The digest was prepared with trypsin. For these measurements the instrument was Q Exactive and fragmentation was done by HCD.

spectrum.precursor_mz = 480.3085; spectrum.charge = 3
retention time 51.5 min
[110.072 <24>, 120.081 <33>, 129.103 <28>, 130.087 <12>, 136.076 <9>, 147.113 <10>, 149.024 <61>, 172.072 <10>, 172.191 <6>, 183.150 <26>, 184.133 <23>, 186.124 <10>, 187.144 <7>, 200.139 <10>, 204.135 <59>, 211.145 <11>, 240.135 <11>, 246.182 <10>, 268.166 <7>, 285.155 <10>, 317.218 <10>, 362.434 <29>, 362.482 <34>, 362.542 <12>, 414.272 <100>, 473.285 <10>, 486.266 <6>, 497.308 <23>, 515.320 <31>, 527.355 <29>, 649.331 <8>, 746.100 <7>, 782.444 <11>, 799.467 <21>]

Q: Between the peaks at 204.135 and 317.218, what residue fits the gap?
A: The residue mass of leucine or isoleucine (L/I) is 113.084, which matches the gap of 113.083.

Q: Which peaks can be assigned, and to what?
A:
y1-H2O	129.103
y1-NH3	130.087
y1	147.113
internal-GN	172.072
internal-LP-CO	183.150
y2-H2O	186.124
b2	200.139
y2	204.135
internal-LP	211.145
internal-PIG	268.166
internal-IGN	285.155
y3	317.218
b4	414.272
b5-H2O	497.308
b5	515.320
y5	527.355
b8-NH3	782.444
b8	799.467

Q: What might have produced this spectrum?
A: KATLTIGNILPIGK - high, 99%

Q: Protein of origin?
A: Large ribosomal subunit protein uL2 (rpl8, P13023), residues 94 to 107.

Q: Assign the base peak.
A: For m/z 414.272, the assignment is b4: the first 4 residues (KATL), charge 1+.

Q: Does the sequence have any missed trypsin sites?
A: 1 skipped, after K1.

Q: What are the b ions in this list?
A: b2, b4, b5 and b8.